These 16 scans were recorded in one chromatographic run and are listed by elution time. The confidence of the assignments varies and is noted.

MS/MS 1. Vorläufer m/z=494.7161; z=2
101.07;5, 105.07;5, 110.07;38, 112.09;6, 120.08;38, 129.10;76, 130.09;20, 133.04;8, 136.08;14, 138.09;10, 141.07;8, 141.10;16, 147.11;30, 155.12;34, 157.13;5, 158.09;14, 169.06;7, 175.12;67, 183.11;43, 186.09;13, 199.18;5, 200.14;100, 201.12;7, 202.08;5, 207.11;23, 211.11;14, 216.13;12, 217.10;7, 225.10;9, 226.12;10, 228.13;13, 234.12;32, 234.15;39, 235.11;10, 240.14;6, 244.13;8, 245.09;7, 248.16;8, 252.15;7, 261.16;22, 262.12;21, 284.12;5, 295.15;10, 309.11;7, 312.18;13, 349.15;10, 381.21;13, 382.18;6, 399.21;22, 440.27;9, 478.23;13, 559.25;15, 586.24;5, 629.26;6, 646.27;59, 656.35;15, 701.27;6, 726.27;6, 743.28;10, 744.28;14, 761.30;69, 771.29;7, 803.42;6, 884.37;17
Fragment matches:
| m/z | ion |
|---|---|
| 175.12 | y1 |
| 312.18 | y2 |
| 399.21 | y3 |
| 559.25 | y4 |
| 646.27 | y5 |
| 761.30 | y6 |
| 228.13 | b2 |
| 158.09 | y1-NH3 |
| 295.15 | y2-NH3 |
| 382.18 | y3-NH3 |
| 211.11 | b2-NH3 |
| 200.14 | a2 |
| 225.10 | int(SH) |
| 110.07 | imm(H) |
| 112.09 | imm(R-NH3) |
| 133.04 | imm(C(cam)) |
Rank 1: NLN(deam)SC(cam)SHR, probability 0.99
Theoretical neutral mass: 987.4192 Da

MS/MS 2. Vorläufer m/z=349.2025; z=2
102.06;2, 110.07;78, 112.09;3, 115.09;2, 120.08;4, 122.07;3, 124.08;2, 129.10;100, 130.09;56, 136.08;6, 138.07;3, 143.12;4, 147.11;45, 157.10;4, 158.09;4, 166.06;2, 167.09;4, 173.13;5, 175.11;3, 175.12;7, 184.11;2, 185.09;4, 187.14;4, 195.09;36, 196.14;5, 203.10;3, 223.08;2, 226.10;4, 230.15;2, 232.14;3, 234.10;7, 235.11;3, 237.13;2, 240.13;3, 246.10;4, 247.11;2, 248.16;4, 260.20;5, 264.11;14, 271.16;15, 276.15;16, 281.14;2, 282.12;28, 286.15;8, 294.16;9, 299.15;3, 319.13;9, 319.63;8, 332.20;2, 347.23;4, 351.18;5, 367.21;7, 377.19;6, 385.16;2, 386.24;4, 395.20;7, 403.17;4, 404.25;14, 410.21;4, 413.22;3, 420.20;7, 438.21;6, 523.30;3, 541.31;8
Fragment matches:
| m/z | ion |
|---|---|
| 147.11 | y1 |
| 260.20 | y2 |
| 347.23 | y3 |
| 404.25 | y4 |
| 541.31 | y5 |
| 271.16 | y5 2+ |
| 157.10 | b2 |
| 294.16 | b3 |
| 351.18 | b4 |
| 438.21 | b5 |
| 130.09 | y1-NH3 |
| 386.24 | y4-H2O |
| 523.30 | y5-H2O |
| 420.20 | b5-H2O |
| 129.10 | a2 |
| 410.21 | a5 |
| 167.09 | int(HG-CO) |
| 195.09 | int(HG) |
| 237.13 | int(VH) |
| 264.11 | int(HGS-H2O) |
| 282.12 | int(HGS) |
| 395.20 | int(HGSI) |
| 110.07 | imm(H) |
Rank 1: GVHGSIK, probability 0.95
Theoretical neutral mass: 696.3919 Da
Organism: Drosophila melanogaster
Specificity: one end was not made by the enzyme

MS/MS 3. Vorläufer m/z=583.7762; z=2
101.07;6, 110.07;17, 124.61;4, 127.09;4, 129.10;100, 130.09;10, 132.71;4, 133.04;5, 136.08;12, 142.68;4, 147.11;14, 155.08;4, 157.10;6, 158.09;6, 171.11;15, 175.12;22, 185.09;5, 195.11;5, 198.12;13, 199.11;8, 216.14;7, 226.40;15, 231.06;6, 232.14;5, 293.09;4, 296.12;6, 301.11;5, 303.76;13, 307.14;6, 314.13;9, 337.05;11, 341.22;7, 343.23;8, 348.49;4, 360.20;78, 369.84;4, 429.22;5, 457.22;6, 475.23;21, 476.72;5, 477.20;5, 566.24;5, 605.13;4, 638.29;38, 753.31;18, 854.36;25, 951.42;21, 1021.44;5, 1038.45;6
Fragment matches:
| m/z | ion |
|---|---|
| 175.12 | y1 |
| 360.20 | y3 |
| 475.23 | y4 |
| 638.29 | y5 |
| 753.31 | y6 |
| 854.36 | y7 |
| 951.42 | y8 |
| 1038.45 | y9 |
| 216.14 | b2 |
| 158.09 | y1-NH3 |
| 198.12 | b2-H2O |
| 199.11 | b2-NH3 |
| 157.10 | int(SP-CO) |
| 185.09 | int(SP) |
| 296.12 | int(PTD-H2O) |
| 301.11 | int(N(deam)GQ) |
| 314.13 | int(PTD) |
| 477.20 | int(PTDY) |
| 101.07 | imm(Q) |
| 136.08 | imm(Y) |
Rank 1: KSPTDYN(deam)GQR, probability 0.99
Theoretical neutral mass: 1165.5364 Da
Organism: Drosophila melanogaster

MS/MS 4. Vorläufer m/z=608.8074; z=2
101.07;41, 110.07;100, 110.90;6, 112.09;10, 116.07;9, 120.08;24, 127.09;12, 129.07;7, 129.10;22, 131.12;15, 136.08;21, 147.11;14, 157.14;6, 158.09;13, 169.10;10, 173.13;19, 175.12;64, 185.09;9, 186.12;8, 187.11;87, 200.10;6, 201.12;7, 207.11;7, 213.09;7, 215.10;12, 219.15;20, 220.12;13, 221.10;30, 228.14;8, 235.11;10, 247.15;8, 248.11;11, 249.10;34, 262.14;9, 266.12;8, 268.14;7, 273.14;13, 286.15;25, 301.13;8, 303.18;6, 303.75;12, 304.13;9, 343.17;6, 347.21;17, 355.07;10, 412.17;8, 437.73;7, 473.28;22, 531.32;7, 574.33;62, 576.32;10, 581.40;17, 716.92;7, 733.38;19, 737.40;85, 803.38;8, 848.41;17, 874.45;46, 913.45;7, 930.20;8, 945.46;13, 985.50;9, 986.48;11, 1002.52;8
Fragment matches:
| m/z | ion |
|---|---|
| 175.12 | y1 |
| 303.18 | y2 |
| 473.28 | y4 |
| 574.33 | y5 |
| 737.40 | y6 |
| 874.45 | y7 |
| 437.73 | y7 2+ |
| 1002.52 | y8 |
| 215.10 | b2 |
| 343.17 | b3 |
| 158.09 | y1-NH3 |
| 286.15 | y2-NH3 |
| 985.50 | y8-NH3 |
| 187.11 | a2 |
| 228.14 | int(VQ) |
| 266.12 | int(QH) |
| 273.14 | int(HY-CO) |
| 301.13 | int(HY) |
| 101.07 | imm(Q) |
| 110.07 | imm(H) |
| 112.09 | imm(R-NH3) |
| 136.08 | imm(Y) |
Rank 1: DVQHYTGLQR, probability 0.99
Theoretical neutral mass: 1215.5996 Da
Organism: Drosophila melanogaster

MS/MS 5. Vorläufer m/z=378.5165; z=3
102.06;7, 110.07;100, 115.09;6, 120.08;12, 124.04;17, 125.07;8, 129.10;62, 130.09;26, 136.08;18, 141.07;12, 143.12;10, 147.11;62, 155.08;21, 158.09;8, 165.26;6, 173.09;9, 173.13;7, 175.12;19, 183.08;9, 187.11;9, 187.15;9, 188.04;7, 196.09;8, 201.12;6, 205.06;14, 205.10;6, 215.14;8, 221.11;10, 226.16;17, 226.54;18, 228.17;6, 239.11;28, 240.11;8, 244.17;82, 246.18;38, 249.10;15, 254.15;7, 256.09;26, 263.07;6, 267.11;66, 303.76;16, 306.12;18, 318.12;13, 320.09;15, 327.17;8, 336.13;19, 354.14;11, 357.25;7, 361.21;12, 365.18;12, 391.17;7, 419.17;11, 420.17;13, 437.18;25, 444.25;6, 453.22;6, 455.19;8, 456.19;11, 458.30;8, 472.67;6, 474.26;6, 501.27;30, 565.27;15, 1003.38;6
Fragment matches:
| m/z | ion |
|---|---|
| 147.11 | y1 |
| 246.18 | y2 |
| 361.21 | y3 |
| 565.27 | y5 |
| 267.11 | b2 |
| 354.14 | b3 |
| 455.19 | b4 |
| 129.10 | y1-H2O |
| 130.09 | y1-NH3 |
| 228.17 | y2-H2O |
| 501.27 | y5-CH4SO |
| 249.10 | b2-H2O |
| 336.13 | b3-H2O |
| 437.18 | b4-H2O |
| 239.11 | a2 |
| 320.09 | int(GM(ox)D) |
| 102.06 | imm(E) |
| 110.07 | imm(H) |
Rank 1: HESTLGM(ox)DVK picked at isotope +1, probability 0.99
Theoretical neutral mass: 1131.5230 Da

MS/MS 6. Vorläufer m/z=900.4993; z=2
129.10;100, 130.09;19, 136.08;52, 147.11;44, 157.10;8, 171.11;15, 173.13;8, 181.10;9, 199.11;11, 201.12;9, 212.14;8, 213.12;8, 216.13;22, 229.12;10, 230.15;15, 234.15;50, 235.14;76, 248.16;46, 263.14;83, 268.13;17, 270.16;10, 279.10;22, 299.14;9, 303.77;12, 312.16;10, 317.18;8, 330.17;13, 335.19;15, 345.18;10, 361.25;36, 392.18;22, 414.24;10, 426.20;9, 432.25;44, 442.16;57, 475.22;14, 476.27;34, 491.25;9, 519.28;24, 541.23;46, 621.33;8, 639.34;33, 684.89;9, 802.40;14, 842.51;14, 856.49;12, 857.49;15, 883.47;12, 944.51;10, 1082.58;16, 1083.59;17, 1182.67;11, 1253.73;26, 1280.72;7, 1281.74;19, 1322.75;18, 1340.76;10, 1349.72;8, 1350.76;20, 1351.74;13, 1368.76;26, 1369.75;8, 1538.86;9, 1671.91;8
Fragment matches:
| m/z | ion |
|---|---|
| 147.11 | y1 |
| 234.15 | y2 |
| 335.19 | y3 |
| 432.25 | y4 |
| 519.28 | y5 |
| 230.15 | b2 |
| 856.49 | b7 |
| 1082.58 | b9 |
| 1280.72 | b11 |
| 129.10 | y1-H2O |
| 130.09 | y1-NH3 |
| 216.13 | y2-H2O |
| 317.18 | y3-H2O |
| 414.24 | y4-H2O |
| 212.14 | b2-H2O |
| 213.12 | b2-NH3 |
| 312.16 | int(TVE-H2O) |
| 330.17 | int(TVE) |
| 857.49 | b7 isotope |
| 1083.59 | b9 isotope |
Rank 1: KTVEELRPEVVSPTSK picked at isotope +1, probability 0.99
Theoretical neutral mass: 1797.9836 Da
Organism: Drosophila melanogaster

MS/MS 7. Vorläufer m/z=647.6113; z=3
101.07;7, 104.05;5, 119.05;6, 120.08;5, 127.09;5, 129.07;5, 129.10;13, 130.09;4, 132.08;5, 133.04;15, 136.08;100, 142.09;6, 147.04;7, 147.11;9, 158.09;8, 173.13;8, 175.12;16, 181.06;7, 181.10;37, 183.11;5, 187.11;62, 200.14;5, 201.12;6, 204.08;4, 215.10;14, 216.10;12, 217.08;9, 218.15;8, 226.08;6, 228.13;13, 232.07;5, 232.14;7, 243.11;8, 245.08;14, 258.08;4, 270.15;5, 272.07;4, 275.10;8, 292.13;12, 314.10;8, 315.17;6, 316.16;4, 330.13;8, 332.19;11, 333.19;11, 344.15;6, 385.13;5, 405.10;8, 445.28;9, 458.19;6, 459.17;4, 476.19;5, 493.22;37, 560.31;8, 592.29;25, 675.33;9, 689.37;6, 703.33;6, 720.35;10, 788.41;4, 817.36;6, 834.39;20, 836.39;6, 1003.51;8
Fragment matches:
| m/z | ion |
|---|---|
| 175.12 | y1 |
| 232.14 | y2 |
| 333.19 | y3 |
| 493.22 | y4 |
| 592.29 | y5 |
| 720.35 | y6 |
| 834.39 | y7 |
| 215.10 | b2 |
| 330.13 | b3 |
| 459.17 | b4 |
| 158.09 | y1-NH3 |
| 316.16 | y3-NH3 |
| 476.19 | y4-NH3 |
| 817.36 | y7-NH3 |
| 187.11 | a2 |
| 344.15 | int(VDE) |
| 405.10 | int(DEC(cam)) |
| 101.07 | imm(Q) |
| 133.04 | imm(C(cam)) |
Rank 1: DVDEC(cam)ATDSINQVC(cam)TGR picked at isotope +1, probability 0.99
Theoretical neutral mass: 1938.8048 Da
Organism: Drosophila melanogaster

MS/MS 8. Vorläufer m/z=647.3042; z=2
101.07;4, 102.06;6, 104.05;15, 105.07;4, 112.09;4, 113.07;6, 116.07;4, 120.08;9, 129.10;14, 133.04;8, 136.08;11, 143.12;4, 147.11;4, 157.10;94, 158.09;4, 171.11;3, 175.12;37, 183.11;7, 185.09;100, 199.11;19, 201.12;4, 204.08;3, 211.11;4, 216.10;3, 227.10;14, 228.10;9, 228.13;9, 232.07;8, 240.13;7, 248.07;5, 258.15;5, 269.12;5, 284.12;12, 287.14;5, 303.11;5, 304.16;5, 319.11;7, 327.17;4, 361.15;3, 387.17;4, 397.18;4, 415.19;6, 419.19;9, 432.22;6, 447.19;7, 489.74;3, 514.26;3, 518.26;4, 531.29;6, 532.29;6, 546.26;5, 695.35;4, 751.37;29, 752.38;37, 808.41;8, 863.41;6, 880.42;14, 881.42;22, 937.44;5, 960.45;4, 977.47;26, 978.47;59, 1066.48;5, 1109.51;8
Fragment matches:
| m/z | ion |
|---|---|
| 175.12 | y1 |
| 304.16 | y2 |
| 937.44 | y7 |
| 1066.48 | y8 |
| 228.13 | b2 |
| 158.09 | y1-NH3 |
| 287.14 | y2-NH3 |
| 514.26 | y4-H2O |
| 211.11 | b2-NH3 |
| 102.06 | imm(E) |
| 112.09 | imm(R-NH3) |
| 120.08 | imm(F) |
Rank 1: LNEEFQ(deam)EVER, probability 0.25

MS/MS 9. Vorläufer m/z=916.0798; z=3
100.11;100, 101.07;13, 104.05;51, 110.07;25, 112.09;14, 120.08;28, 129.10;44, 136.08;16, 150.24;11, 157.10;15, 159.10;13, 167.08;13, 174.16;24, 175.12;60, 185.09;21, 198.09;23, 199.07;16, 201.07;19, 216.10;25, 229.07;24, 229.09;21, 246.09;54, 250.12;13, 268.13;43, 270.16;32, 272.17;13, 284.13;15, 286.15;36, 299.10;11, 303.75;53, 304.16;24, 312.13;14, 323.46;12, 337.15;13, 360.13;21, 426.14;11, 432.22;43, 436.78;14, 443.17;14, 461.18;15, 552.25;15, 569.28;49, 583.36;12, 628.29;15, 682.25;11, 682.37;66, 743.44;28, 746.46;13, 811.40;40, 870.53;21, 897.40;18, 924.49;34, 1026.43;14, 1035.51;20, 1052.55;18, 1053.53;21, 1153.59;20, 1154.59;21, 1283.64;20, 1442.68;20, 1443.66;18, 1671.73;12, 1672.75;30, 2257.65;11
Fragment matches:
| m/z | ion |
|---|---|
| 175.12 | y1 |
| 304.16 | y2 |
| 432.22 | y3 |
| 569.28 | y4 |
| 682.37 | y5 |
| 811.40 | y6 |
| 924.49 | y7 |
| 1052.55 | y8 |
| 1153.59 | y9 |
| 1442.68 | y11 |
| 1671.73 | y13 |
| 246.09 | b2 |
| 360.13 | b3 |
| 461.18 | b4 |
| 286.15 | y2-H2O |
| 552.25 | y4-NH3 |
| 1035.51 | y8-NH3 |
| 229.07 | b2-NH3 |
| 443.17 | b4-H2O |
| 157.10 | int(SP-CO) |
| 167.08 | int(SP-H2O) |
| 185.09 | int(SP) |
| 198.09 | int(NT-H2O) |
| 216.10 | int(NT) |
| 229.09 | int(NN) |
| 628.29 | int(PSTIND) |
| 101.07 | imm(Q) |
| 104.05 | imm(M) |
| 110.07 | imm(H) |
| 112.09 | imm(R-NH3) |
| 1154.59 | y9 isotope |
Rank 1: MNNTQSPSTINDC(cam)ETQLELHQER picked at isotope +1, probability 0.98
Theoretical neutral mass: 2744.2130 Da
Organism: Drosophila melanogaster

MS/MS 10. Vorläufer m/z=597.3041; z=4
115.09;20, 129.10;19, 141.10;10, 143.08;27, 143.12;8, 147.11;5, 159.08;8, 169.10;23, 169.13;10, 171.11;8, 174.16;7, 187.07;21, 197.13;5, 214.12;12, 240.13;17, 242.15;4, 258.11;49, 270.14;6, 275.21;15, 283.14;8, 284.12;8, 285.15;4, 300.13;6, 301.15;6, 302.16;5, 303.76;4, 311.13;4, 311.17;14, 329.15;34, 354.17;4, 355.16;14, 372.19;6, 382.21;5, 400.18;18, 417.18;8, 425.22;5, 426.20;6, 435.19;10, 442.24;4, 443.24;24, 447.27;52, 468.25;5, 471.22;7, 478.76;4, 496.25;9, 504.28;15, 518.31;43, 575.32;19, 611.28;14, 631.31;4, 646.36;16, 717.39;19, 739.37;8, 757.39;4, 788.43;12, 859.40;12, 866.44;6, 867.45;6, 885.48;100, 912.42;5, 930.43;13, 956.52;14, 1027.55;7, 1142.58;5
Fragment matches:
| m/z | ion |
|---|---|
| 147.11 | y1 |
| 275.21 | y2 |
| 504.28 | y5 |
| 575.32 | y6 |
| 646.36 | y7 |
| 717.39 | y8 |
| 788.43 | y9 |
| 885.48 | y10 |
| 443.24 | y10 2+ |
| 956.52 | y11 |
| 478.76 | y11 2+ |
| 1027.55 | y12 |
| 1142.58 | y13 |
| 435.19 | b4 |
| 631.31 | b6 |
| 859.40 | b10 |
| 930.43 | b11 |
| 129.10 | y1-H2O |
| 867.45 | y10-H2O |
| 270.14 | b3-H2O |
| 417.18 | b4-H2O |
| 866.44 | b11-CH4SO |
| 912.42 | b11-H2O |
| 214.12 | int(VGG) |
| 240.13 | int(AAP) |
| 242.15 | int(AVA) |
| 258.11 | int(AAD) |
| 285.15 | int(GGAV) |
| 301.15 | int(GDK) |
| 311.17 | int(PVGG) |
| 329.15 | int(AAAD) |
| 355.16 | int(DAAP) |
| 382.21 | int(PAAAA) |
| 425.22 | int(PVGGGG) |
Rank 1: LSSM(ox)PVGGGGAVAAADAAPAAAAGGDKK picked at isotope +2, probability 0.99
Theoretical neutral mass: 2383.1802 Da

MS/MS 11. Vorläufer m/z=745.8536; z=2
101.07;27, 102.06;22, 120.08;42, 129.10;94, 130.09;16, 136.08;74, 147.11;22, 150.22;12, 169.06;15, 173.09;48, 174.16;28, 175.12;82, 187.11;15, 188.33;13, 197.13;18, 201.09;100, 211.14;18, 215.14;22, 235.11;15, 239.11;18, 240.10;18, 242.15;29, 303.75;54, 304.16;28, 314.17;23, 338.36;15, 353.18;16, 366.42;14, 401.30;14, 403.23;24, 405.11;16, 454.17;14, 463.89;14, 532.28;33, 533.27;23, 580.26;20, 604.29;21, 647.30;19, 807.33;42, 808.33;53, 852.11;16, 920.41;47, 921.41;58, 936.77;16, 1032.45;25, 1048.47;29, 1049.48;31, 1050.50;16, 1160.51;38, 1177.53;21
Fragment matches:
| m/z | ion |
|---|---|
| 175.12 | y1 |
| 304.16 | y2 |
| 403.23 | y3 |
| 532.28 | y4 |
| 647.30 | y5 |
| 807.33 | y6 |
| 920.41 | y7 |
| 1048.47 | y8 |
| 201.09 | b2 |
| 314.17 | b3 |
| 580.26 | y9-NH3 2+ |
| 173.09 | a2 |
| 405.11 | int(C(cam)DE) |
| 101.07 | imm(Q) |
| 102.06 | imm(E) |
| 808.33 | y6 isotope |
| 921.41 | y7 isotope |
| 1049.48 | y8 isotope |
Rank 1: AEIQQLC(cam)DEVER picked at isotope +1, probability 0.98
Theoretical neutral mass: 1488.6879 Da
Organism: Drosophila melanogaster

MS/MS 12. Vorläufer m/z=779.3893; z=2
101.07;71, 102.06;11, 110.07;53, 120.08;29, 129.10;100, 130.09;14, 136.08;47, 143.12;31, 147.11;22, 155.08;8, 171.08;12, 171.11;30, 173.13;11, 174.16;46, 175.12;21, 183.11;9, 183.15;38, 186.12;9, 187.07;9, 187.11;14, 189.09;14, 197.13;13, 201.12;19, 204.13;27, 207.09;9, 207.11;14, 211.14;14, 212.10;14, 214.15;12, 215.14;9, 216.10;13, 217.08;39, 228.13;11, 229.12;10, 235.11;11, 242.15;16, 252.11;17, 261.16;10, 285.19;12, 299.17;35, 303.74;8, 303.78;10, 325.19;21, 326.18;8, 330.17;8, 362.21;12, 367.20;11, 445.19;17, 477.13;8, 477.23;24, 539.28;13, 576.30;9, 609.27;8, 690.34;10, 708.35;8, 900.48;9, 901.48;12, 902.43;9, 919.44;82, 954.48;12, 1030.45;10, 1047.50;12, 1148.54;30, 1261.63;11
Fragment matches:
| m/z | ion |
|---|---|
| 147.11 | y1 |
| 362.21 | y3 |
| 477.23 | y4 |
| 576.30 | y5 |
| 690.34 | y6 |
| 900.48 | y8 |
| 217.08 | b2 |
| 330.17 | b3 |
| 445.19 | b4 |
| 129.10 | y1-H2O |
| 130.09 | y1-NH3 |
| 189.09 | a2 |
| 101.07 | imm(Q) |
Rank 1: TDLDVNPINVN(deam)SQK, probability 0.90
Theoretical neutral mass: 1556.7682 Da
Organism: Drosophila melanogaster

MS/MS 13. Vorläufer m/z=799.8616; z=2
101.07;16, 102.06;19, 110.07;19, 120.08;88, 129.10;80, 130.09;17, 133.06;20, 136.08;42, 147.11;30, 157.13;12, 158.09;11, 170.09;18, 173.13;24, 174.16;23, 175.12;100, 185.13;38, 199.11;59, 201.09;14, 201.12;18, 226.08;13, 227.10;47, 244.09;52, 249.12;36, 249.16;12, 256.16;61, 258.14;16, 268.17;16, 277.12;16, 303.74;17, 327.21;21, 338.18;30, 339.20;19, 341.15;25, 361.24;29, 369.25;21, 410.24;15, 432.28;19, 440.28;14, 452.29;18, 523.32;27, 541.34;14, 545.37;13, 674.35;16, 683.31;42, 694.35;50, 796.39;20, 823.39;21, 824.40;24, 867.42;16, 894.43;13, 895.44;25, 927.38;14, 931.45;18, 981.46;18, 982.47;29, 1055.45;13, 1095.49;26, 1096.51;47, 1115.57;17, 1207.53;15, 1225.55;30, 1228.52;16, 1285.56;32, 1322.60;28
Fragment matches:
| m/z | ion |
|---|---|
| 175.12 | y1 |
| 694.35 | y6 |
| 823.39 | y7 |
| 894.43 | y8 |
| 981.46 | y9 |
| 1095.49 | y10 |
| 277.12 | b2 |
| 158.09 | y1-NH3 |
| 1207.53 | y11-NH3 |
| 249.12 | a2 |
| 341.15 | int(PEN) |
| 102.06 | imm(E) |
| 120.08 | imm(F) |
| 136.08 | imm(Y) |
| 824.40 | y7 isotope |
| 895.44 | y8 isotope |
Rank 1: FEPENSAEGYLADR picked at isotope +1, probability 0.99
Theoretical neutral mass: 1596.7056 Da
Organism: Drosophila melanogaster

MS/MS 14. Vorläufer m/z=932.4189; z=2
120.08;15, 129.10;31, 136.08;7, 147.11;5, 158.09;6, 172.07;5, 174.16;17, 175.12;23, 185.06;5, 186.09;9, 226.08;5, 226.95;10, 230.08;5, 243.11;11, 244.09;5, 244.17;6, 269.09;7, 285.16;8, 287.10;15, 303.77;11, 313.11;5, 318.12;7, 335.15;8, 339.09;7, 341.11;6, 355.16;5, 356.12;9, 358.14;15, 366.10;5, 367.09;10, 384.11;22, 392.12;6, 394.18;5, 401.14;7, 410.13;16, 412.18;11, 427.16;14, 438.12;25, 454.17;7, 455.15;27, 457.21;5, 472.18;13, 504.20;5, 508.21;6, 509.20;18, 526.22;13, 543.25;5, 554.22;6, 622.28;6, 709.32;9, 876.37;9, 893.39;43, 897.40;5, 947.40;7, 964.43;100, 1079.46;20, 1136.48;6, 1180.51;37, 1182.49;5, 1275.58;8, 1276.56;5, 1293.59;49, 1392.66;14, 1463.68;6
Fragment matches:
| m/z | ion |
|---|---|
| 175.12 | y1 |
| 335.15 | y2 |
| 622.28 | y4 |
| 709.32 | y5 |
| 893.39 | y7 |
| 964.43 | y8 |
| 1079.46 | y9 |
| 1180.51 | y10 |
| 1293.59 | y11 |
| 1392.66 | y12 |
| 1463.68 | y13 |
| 230.08 | b2 |
| 287.10 | b3 |
| 401.14 | b4 |
| 472.18 | b5 |
| 158.09 | y1-NH3 |
| 318.12 | y2-NH3 |
| 504.20 | y3-NH3 |
| 876.37 | y7-NH3 |
| 947.40 | y8-NH3 |
| 1275.58 | y11-H2O |
| 1276.56 | y11-NH3 |
| 269.09 | b3-H2O |
| 384.11 | b4-NH3 |
| 454.17 | b5-H2O |
| 455.15 | b5-NH3 |
| 554.22 | b6-NH3 |
| 172.07 | int(GN) |
| 186.09 | int(NA) |
| 243.11 | int(GNA) |
| 285.16 | int(NAV) |
| 358.14 | int(N(deam)GNA) |
Rank 1: NN(deam)GNAVLTDAPSSTWC(cam)R, probability 0.95
Theoretical neutral mass: 1862.8217 Da

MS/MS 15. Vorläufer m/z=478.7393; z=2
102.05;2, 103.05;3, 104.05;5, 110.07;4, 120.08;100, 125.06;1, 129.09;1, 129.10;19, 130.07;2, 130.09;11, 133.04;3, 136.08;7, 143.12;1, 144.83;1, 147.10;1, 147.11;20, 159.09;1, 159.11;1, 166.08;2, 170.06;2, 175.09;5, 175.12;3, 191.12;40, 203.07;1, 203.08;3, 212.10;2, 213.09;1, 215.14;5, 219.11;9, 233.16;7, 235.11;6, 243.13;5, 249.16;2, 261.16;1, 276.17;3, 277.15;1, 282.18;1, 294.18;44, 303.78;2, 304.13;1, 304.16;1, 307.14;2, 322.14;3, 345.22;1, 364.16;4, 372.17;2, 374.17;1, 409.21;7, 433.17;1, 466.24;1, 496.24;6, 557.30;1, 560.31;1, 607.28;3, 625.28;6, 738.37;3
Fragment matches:
| m/z | ion |
|---|---|
| 147.11 | y1 |
| 294.18 | y2 |
| 409.21 | y3 |
| 496.24 | y4 |
| 625.28 | y5 |
| 738.37 | y6 |
| 219.11 | b2 |
| 129.10 | y1-H2O |
| 130.09 | y1-NH3 |
| 276.17 | y2-H2O |
| 277.15 | y2-NH3 |
| 607.28 | y5-H2O |
| 191.12 | a2 |
| 203.07 | int(SN(deam)) |
| 215.14 | int(IE-CO) |
| 233.16 | int(FI-CO) |
| 243.13 | int(IE) |
| 261.16 | int(FI) |
| 102.05 | imm(E) |
| 120.08 | imm(F) |
Rank 1: AFIESN(deam)FK, probability 0.99
Theoretical neutral mass: 955.4651 Da
Organism: Drosophila melanogaster

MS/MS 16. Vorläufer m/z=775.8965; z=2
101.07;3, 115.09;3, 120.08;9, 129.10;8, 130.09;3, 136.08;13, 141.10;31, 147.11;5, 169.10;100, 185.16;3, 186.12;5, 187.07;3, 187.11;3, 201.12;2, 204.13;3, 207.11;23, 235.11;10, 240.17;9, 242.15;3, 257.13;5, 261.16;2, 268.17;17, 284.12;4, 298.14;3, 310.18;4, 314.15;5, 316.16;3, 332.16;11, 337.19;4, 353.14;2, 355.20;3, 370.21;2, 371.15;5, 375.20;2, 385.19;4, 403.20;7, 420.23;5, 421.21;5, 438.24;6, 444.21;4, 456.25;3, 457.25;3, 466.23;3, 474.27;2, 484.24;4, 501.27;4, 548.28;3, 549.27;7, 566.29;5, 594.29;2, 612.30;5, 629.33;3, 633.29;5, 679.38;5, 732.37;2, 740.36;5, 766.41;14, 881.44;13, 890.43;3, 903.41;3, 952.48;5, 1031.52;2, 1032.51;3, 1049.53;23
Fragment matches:
| m/z | ion |
|---|---|
| 147.11 | y1 |
| 310.18 | y2 |
| 438.24 | y3 |
| 566.29 | y4 |
| 679.38 | y5 |
| 766.41 | y6 |
| 881.44 | y7 |
| 952.48 | y8 |
| 1049.53 | y9 |
| 235.11 | b2 |
| 332.16 | b3 |
| 403.20 | b4 |
| 129.10 | y1-H2O |
| 130.09 | y1-NH3 |
| 420.23 | y3-H2O |
| 421.21 | y3-NH3 |
| 548.28 | y4-H2O |
| 549.27 | y4-NH3 |
| 1031.52 | y9-H2O |
| 1032.51 | y9-NH3 |
| 314.15 | b3-H2O |
| 385.19 | b4-H2O |
| 207.11 | a2 |
| 375.20 | a4 |
| 268.17 | int(PAV) |
| 284.12 | int(PAN(deam)) |
| 370.21 | int(LQQ) |
| 444.21 | int(N(deam)SLQ) |
| 457.25 | int(SLQQ) |
| 484.24 | int(PAN(deam)SL) |
| 612.30 | int(PAN(deam)SLQ) |
| 101.07 | imm(Q) |
| 120.08 | imm(F) |
| 136.08 | imm(Y) |
Rank 1: SFPAVPAN(deam)SLQQYK, probability 0.99
Theoretical neutral mass: 1549.7777 Da
Organism: Drosophila melanogaster

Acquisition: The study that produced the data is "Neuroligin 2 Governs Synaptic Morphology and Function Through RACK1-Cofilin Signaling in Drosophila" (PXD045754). The material is from Drosophila melanogaster. Sample details: extract: affinity pull-down. Peptides were generated by digestion with trypsin. Mass spectrometer Q Exactive, fragmentation HCD.